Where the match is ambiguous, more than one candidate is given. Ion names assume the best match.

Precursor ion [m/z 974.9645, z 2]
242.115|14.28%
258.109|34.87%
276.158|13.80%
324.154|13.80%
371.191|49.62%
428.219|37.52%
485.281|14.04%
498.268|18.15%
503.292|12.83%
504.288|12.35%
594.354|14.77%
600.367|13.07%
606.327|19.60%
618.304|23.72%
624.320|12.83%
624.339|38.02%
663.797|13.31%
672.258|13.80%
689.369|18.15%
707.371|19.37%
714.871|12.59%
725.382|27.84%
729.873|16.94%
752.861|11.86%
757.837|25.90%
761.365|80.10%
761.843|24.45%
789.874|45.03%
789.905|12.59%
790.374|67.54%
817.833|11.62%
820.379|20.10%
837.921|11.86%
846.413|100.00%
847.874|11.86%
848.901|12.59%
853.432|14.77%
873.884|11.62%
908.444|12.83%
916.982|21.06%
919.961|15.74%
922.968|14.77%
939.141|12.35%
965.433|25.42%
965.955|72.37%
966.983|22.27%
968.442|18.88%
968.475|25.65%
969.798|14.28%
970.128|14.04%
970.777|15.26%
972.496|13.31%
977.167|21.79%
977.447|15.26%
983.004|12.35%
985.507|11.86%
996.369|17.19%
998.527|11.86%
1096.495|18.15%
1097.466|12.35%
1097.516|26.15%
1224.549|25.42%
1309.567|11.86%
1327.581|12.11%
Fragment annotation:
* 258.109 = b2
* 276.158 = y2
* 371.191 = b3
* 428.219 = b4
* 485.281 = y4-H2O
* 503.292 = y4
* 606.327 = b6-H2O
* 618.304 = y5
* 624.339 = b6
* 707.371 = b7-H2O
* 725.382 = b7
* 752.861 = y12-NH3++
* 761.365 = y12++
* 789.874 = y13++
* 790.374 = y13++ iso1
* 820.379 = y6
* 846.413 = y14++
* 853.432 = b8
* 965.955 = precursor-H2O++
* 1096.495 = y8
* 1224.549 = y9
Peptide call: EQLGPVTQEFW[Oxidation]DNLEK, 75%

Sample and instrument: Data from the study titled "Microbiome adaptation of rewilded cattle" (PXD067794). The sample was obtained from Bos taurus. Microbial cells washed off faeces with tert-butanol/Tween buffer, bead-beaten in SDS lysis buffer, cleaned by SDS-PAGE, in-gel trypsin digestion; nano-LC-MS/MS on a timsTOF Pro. Experimental condition: material: feces; setting: rewilded free-ranging herd, forest and coastal foraging; extract: microbial cell protein, in-gel tryptic digest. Enzymatic digestion was performed using trypsin. Instrument = timsTOF Pro.